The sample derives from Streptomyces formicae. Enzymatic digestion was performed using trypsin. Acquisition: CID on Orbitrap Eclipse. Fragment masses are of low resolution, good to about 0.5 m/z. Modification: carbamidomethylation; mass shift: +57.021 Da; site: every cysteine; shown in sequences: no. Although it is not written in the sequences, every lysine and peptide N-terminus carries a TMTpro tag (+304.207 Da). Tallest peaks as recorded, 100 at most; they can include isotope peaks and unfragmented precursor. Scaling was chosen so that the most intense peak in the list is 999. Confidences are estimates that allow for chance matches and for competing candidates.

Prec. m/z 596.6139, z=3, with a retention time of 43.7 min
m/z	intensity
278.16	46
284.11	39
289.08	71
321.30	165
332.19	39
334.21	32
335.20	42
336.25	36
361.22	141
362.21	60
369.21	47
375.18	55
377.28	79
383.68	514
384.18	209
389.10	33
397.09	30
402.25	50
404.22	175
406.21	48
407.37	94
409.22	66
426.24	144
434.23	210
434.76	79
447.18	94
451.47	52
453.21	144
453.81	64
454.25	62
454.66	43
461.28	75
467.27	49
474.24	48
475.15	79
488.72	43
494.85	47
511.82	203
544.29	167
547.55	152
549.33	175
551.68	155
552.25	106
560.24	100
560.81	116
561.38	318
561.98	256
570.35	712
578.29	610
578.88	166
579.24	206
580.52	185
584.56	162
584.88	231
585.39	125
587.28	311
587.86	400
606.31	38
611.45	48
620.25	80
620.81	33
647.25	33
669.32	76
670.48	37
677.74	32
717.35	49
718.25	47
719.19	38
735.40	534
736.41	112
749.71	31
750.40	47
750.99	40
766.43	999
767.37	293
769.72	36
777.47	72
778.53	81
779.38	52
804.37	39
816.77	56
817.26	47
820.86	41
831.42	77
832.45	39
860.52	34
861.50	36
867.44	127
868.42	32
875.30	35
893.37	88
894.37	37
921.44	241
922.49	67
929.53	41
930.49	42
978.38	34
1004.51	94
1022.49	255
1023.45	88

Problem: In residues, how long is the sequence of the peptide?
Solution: Number of residues: 13.

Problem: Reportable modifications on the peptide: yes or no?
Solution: No.

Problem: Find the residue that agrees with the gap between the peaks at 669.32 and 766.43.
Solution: Delta = 97.11; match: proline (P) (residue mass 97.05).

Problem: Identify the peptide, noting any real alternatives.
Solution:
- EDGEWTPNEHGGR - secure, 99%

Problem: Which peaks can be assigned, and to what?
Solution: y7 (766.43), a3 (578.29), b4 (735.40), y7 2+ (383.68), y7 iso1 (767.37), b6 (1022.49), b5 (921.44), b1 or y8 2+ (434.23), b6 2+ (511.82), b2 (549.33), y4 (426.24), y8 (867.44), b4 iso1 (736.41), b7 2+ (560.24), b6-H2O (1004.51), b6 iso1 (1023.45), y11 2+ (620.25), y6 (669.32), b5 iso1 (922.49), y4-NH3 (409.22), b4-H2O (717.35), b10 2+ (750.40), y6 2+ (335.20), b3 (606.31), y6 iso1 (670.48), y8 iso1 (868.42)

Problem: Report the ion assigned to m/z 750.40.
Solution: The peak at m/z 750.40 belongs to b10 2+, i.e. the first 10 residues (EDGEWTPNEH), charge 2+.

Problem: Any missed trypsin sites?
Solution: The peptide contains none.

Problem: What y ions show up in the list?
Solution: y4, y6, y7, y8 and y11.

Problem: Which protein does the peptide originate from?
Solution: 1,4-alpha-glucan branching enzyme GlgB (glgB, A0A291QGH9), residues 543 to 555.